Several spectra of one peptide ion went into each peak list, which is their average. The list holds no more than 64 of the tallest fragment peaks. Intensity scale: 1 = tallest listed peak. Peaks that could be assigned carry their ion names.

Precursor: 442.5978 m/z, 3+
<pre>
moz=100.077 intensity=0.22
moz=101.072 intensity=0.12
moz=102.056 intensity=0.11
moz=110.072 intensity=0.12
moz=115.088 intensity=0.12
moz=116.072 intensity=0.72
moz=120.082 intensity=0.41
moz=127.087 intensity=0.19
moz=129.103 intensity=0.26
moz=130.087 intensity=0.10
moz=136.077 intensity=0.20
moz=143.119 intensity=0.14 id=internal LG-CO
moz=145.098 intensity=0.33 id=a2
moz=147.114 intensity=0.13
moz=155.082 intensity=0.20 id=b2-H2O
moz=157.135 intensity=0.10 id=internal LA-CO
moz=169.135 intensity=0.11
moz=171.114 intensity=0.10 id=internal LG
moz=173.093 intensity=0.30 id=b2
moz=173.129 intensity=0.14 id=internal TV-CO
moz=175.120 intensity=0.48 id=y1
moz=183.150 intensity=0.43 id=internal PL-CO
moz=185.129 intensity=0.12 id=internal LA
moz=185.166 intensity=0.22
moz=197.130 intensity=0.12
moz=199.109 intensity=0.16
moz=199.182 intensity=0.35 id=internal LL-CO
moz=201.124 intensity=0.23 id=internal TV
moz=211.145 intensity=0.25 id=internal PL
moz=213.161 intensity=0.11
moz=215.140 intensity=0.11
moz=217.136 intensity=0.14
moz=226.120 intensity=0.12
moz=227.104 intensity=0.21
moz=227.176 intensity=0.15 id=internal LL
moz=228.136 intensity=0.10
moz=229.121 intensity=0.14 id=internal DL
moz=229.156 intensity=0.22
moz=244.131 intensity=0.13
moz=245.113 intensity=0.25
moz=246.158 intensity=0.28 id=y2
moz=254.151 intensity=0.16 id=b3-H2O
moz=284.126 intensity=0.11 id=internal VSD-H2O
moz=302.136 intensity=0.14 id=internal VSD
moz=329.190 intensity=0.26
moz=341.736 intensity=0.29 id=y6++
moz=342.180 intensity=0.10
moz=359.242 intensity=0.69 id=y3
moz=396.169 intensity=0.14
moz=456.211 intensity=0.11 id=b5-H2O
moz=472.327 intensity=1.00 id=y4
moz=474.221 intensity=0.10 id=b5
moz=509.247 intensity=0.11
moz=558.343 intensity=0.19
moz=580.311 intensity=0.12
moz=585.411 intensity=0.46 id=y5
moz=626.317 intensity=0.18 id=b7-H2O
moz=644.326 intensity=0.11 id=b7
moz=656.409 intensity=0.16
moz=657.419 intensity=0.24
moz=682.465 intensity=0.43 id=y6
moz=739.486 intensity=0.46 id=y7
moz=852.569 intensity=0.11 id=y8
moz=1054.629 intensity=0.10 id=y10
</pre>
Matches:
1. ATVSDLGPLLLAR: confident
Modifications: none
Molecular formula: C59H104N16O18
Protein's organism: Escherichia coli
Residues the ladder does not order: A1-T2, S4-D5

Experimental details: Organism(s): Escherichia coli. Fragmentation used: HCD.